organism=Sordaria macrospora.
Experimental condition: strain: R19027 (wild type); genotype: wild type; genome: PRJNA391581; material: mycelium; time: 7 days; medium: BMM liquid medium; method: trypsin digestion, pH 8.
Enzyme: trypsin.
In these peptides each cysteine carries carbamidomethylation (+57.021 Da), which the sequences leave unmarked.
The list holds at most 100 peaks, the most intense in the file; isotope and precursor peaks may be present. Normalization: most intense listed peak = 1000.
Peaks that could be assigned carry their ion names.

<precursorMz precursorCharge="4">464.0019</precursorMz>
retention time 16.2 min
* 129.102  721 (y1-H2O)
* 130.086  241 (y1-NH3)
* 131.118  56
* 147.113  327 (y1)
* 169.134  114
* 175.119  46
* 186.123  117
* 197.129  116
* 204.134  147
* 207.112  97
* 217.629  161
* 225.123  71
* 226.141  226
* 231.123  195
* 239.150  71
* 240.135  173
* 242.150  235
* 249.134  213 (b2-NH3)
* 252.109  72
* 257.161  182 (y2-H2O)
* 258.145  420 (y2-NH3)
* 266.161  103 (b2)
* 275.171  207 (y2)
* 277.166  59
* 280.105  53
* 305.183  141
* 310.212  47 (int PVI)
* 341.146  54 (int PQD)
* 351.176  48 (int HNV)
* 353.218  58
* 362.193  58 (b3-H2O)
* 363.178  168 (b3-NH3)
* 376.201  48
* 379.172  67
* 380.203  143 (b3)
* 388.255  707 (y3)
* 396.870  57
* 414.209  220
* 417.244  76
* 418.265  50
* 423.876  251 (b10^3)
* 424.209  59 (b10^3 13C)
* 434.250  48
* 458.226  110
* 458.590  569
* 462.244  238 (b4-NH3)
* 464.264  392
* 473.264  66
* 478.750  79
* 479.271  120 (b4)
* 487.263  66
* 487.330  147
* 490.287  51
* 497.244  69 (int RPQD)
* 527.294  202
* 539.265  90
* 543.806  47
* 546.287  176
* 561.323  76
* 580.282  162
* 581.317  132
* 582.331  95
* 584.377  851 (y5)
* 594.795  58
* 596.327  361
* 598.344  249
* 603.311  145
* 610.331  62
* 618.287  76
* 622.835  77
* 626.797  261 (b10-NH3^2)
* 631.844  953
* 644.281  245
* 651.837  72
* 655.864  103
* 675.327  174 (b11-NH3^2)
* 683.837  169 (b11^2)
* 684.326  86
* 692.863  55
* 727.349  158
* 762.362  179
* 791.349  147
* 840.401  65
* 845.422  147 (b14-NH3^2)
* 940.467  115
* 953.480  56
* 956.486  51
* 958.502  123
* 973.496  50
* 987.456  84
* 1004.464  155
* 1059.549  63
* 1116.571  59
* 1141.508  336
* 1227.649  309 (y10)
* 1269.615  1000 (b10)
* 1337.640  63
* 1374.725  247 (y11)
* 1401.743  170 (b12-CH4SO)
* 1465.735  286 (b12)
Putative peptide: KHNVFM(ox)RPQDPVIQK - 99%
PTMs: oxidation on M6
Error: +0.4 ppm
Bonds covered: 9 of 14
Protein's organism: Sordaria macrospora
Measured neutral mass: 1851.978 Da
Another precursor seems to contribute: RAGELTSEELER [z=3] - y1 175.119, b4 414.209, y3 417.244, b5 527.294, y4 546.287, y6 762.362